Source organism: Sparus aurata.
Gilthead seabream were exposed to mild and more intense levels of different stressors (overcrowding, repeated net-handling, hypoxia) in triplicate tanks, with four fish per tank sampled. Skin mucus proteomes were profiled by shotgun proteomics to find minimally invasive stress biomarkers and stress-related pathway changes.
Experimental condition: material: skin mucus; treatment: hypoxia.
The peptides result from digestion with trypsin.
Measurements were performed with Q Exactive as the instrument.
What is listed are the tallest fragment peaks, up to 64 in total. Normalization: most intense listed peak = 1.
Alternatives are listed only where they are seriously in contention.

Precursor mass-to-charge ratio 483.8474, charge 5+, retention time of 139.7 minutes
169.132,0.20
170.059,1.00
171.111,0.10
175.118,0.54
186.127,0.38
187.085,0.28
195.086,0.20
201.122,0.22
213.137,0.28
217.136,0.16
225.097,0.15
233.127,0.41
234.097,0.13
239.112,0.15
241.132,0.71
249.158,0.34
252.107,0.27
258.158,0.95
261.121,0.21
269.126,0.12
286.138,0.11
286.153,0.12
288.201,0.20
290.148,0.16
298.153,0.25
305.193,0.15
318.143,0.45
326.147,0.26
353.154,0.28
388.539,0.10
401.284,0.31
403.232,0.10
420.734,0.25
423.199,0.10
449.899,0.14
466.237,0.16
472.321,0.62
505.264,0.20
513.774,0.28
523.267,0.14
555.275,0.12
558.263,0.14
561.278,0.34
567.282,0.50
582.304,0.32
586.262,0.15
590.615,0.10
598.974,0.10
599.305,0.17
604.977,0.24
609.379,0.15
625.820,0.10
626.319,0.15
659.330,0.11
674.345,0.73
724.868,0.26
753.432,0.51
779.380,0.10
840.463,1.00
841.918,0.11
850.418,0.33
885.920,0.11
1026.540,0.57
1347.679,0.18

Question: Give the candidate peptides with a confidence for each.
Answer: WVGPYIGGHTPSHWSGSHAILR 0.99

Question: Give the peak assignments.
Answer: 171.111 -> int. IG | 175.118 -> y1 | 195.086 -> int. GH | 225.097 -> int. SH | 233.127 -> int. PY-CO | 239.112 -> int. HT | 252.107 -> int. GGH | 258.158 -> a2 | 261.121 -> int. PY | 286.138 -> int. TPS | 286.153 -> b2 | 288.201 -> y2 | 305.193 -> y5^2+ | 318.143 -> int. GPY | 353.154 -> int. GGHT | 388.539 -> y10^3+ | 401.284 -> y3 | 420.734 -> y8^2+ | 423.199 -> int. HTPS | 449.899 -> y12^3+ | 472.321 -> y4 | 505.264 -> y9-NH3^2+ | 513.774 -> y9^2+ | 567.282 -> y16^3+ | 582.304 -> y10^2+ | 604.977 -> y17^3+ | 609.379 -> y5 | 625.820 -> y11^2+ | 626.319 -> y11^2+ iso1 | 659.330 -> y18^3+ | 674.345 -> y12^2+ | 724.868 -> y13^2+ | 753.432 -> y7 | 840.463 -> y8 | 850.418 -> y16^2+ | 1026.540 -> y9 | 1347.679 -> y12